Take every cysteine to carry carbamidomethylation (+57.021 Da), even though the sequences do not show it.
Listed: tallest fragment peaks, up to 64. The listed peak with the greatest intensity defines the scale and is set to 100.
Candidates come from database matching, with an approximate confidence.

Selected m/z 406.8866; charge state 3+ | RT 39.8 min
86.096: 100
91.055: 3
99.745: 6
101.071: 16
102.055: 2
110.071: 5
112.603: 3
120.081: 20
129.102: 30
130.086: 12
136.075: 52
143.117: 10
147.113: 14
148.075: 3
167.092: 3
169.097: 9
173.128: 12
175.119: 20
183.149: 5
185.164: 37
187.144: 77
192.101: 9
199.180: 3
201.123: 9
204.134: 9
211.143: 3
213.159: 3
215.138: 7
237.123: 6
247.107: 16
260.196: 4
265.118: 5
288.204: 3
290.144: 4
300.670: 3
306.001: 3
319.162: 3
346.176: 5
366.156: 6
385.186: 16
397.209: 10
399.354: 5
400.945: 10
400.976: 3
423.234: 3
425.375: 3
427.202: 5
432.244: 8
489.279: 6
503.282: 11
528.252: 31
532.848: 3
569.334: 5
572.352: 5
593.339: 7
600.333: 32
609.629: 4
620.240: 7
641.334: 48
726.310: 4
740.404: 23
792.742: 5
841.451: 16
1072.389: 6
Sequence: TLYTVITHDR
Confidence in the match: 0.99
Modified residues: none; Formula: C54H87N15O17; Calculated mass: 1217.6404 Da; Cleavages seen: 8 of 9; Protein's organism: Schistosoma mansoni; Precursor neutral mass: 1217.638 Da; Stretches of unproven order: T1-L2
Explained peaks:
L/I immonium 86.10
H immonium 110.07
Y immonium 136.08
internal TV-CO 173.13
y1 175.12
internal VI-CO 185.16
a2 187.14
internal TV 201.12
internal VI 213.16
b2 215.14
internal YT-CO 237.12
internal YT-H2O 247.11
internal YT 265.12
y2 290.14
y3 427.20
y4 528.25
y5 641.33
y6 740.40
y7 841.45

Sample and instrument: The origin of the sample is Schistosoma mansoni. Sample details: material: esophageal fragment of adult worm; time: adult, 45 days after mouse infection. The digest was prepared with trypsin. Recorded on Q Exactive HF.